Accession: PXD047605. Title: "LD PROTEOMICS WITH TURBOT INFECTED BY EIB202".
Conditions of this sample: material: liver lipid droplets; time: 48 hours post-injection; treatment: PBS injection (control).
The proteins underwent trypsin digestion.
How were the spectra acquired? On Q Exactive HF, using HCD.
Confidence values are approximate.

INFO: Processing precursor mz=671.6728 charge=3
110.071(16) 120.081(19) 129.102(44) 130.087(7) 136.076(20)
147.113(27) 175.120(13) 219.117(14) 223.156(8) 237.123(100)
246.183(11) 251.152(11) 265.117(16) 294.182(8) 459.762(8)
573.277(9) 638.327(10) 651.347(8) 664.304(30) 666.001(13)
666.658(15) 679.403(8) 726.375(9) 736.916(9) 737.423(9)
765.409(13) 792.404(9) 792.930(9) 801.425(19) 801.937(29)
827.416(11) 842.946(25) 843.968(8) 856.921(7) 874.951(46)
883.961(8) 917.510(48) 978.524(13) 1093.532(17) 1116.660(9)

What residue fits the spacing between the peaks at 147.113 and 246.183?
The interval measures 99.070 and matches valine (V), residue mass 99.068.

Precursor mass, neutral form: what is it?
(m/z − 1.00728) × 3 = 2011.997 Da.

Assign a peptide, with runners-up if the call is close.
TYM[+15.9949]EDLQAKPEFQAVVK
Estimated confidence: secure, 99%

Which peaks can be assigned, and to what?
147.11  y1
246.18  y2
917.51  y8
1116.66  y10
679.40  y12++
736.92  y13++
801.43  y14++
874.95  y15++
265.12  b2
129.10  y1-H2O
130.09  y1-NH3
792.93  y14-NH3++
842.95  y15-CH4SO++
237.12  a2
666.00  precursor-NH3+++
120.08  imm F
136.08  imm Y
737.42  y13++ isotope

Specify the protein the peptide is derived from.
Apolipoprotein A-II (apoa2, A0A8D3A066), residues 115 to 131 (not unique: other genes encoding it, 2).

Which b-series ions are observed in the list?
b2.

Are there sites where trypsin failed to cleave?
No site was missed.

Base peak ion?
The identity of the m/z 237.123 peak is a2: the first 2 residues (TY), charge 1+, minus CO.